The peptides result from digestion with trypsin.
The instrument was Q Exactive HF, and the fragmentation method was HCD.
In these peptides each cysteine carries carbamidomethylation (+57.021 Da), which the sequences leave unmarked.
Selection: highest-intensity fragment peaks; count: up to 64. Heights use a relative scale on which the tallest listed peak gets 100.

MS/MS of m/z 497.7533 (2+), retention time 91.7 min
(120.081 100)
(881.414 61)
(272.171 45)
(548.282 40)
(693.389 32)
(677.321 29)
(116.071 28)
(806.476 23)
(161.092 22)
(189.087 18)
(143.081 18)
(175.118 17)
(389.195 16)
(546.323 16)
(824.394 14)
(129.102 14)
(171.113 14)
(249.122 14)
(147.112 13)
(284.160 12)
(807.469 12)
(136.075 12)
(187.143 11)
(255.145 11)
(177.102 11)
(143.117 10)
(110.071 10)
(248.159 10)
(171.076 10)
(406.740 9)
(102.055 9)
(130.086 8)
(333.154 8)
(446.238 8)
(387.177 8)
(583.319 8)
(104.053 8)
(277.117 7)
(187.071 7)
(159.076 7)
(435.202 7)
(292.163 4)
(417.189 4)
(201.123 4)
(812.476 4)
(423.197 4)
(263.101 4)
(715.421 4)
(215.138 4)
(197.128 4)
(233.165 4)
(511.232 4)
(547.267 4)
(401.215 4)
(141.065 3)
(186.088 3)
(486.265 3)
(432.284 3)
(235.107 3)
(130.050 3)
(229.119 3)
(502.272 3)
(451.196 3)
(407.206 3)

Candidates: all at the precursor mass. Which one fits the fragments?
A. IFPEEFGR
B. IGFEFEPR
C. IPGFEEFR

B; IGFEFEPR.

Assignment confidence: confident
Explained peaks:
  120.081 imm(F)
  881.414 y7+
  272.171 y2+
  548.282 y4+
  677.321 y5+
  175.118 y1+
  824.394 y6+
  171.113 b2+
  249.122 int. FE-CO
  255.145 y2-NH3+
  143.117 a2+
  102.055 imm(E)
  277.117 int. FE
  401.215 y3+